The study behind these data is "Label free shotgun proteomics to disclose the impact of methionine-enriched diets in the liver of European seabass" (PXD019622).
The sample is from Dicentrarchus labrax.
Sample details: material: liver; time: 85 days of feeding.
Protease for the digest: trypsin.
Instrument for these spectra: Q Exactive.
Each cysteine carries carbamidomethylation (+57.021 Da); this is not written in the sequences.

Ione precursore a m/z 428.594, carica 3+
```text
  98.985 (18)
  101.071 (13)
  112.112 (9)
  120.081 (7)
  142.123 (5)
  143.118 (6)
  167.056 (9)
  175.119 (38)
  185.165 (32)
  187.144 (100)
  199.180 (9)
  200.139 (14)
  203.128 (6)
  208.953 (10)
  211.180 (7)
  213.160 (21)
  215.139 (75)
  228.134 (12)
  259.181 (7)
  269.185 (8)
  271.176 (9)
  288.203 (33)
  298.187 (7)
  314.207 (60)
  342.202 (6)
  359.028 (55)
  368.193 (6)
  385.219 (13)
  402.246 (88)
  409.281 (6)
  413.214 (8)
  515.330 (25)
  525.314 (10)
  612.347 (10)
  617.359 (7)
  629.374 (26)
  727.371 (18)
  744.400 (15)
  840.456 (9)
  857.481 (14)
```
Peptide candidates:
- TLVLLDNLNIR [99%]
Modified residues: none
Elemental formula: C57H102N16O17
Explained intensity: 75%
Cleavages seen: 9 of 10
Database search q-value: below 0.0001
Measured neutral mass: 1282.760 Da
Residues the ladder does not order: T1-L2
Peak labels:
187.144,a_2
402.246,y_3
215.139,b_2
314.207,b_3
175.119,y_1
288.203,y_2
185.165,internal LV-CO
629.374,y_5
515.330,y_4
213.160,internal LV
727.371,y_6-NH3
744.400,y_6
857.481,y_7
200.139,internal NL-CO
385.219,y_3-NH3
228.134,internal NL
612.347,y_5-NH3
840.456,y_7-NH3
271.176,y_2-NH3
342.202,internal LLD
409.281,b_4-H2O